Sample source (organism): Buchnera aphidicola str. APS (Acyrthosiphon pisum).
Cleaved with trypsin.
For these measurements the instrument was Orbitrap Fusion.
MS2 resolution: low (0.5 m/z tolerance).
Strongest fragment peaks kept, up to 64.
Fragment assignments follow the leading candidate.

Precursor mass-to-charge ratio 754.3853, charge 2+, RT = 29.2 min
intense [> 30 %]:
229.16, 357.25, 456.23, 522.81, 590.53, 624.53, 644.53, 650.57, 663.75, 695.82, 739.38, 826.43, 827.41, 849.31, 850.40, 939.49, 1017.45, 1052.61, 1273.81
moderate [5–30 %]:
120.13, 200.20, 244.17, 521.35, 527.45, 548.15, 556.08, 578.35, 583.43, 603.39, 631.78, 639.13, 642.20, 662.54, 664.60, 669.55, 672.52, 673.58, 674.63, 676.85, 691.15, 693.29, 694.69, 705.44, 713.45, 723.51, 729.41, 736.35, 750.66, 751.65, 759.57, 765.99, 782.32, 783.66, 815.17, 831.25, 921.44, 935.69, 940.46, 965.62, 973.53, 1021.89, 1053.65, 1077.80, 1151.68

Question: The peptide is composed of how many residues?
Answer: The peptide is 13 residues long.

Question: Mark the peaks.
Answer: 624.53 y5; 739.38 y6; 826.43 y7; 939.49 y8; 1052.61 y9; 1151.68 y10; 229.16 b2; 357.25 b3; 456.23 b4; 921.44 y8-H2O; 827.41 y7 M+1; 940.46 y8 M+1; 1053.65 y9 M+1

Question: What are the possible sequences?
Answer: IDQVILSDGEQYK
Confidence: 99%